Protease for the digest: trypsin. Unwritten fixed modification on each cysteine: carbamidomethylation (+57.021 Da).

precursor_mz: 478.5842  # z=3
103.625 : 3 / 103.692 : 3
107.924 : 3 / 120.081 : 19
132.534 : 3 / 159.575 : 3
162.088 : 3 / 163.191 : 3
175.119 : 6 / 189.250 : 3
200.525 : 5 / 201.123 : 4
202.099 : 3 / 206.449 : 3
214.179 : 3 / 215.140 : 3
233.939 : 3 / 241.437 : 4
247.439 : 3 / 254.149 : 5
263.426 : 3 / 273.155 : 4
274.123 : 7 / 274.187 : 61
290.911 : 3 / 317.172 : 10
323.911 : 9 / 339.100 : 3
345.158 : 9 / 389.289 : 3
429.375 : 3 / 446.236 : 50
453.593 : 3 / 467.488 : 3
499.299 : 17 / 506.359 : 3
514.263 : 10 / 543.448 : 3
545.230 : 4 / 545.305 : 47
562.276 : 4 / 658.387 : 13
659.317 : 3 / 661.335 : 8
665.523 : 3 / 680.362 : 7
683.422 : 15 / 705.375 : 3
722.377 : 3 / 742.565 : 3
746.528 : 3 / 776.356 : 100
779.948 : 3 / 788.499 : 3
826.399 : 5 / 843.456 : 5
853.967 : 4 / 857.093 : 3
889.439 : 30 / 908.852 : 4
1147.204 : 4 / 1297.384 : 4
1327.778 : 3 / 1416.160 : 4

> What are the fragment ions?
175.12 -> y1, 274.19 -> y2, 446.24 -> y4, 545.31 -> y5, 273.16 -> y5^2+, 658.39 -> y6, 514.26 -> b4, 661.34 -> b5, 776.36 -> b6, 889.44 -> b7, 120.08 -> F immonium

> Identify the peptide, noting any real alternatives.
{"LRDEFDIVGDVR": "almost certain"}

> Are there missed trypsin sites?
Cleavage did not occur after R2; the total is 1.

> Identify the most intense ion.
The peak at m/z 776.356 is the ion b6, which here means the first 6 residues (LRDEFD), charge 1+.

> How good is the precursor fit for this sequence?
Expected m/z 478.5843; deviation -0.2 ppm.